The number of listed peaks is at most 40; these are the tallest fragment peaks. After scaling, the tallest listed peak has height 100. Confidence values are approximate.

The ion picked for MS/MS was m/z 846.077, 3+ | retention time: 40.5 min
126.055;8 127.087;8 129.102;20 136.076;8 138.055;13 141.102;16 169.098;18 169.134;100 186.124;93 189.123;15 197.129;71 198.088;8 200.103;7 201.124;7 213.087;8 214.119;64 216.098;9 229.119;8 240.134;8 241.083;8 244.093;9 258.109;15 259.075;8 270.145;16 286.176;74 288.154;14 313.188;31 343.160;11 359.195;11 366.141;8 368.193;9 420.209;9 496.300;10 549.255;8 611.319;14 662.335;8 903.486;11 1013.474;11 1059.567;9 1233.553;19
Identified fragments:
m/z 186.12: a2
m/z 189.12: y2
m/z 214.12: b2
m/z 240.13: internal PAA
m/z 286.18: y3
m/z 313.19: b3
m/z 343.16: internal VEN
m/z 368.19: internal PAAQ
Candidate peptides: {"NVVENEDSGPVVKDPAAQEGSQPVA": 0.60}
Neutral mass: 2535.209 Da

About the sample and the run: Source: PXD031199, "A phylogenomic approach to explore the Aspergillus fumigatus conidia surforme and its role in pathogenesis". Digestion of the proteins employed trypsin. The mass spectrometer was Q Exactive HF.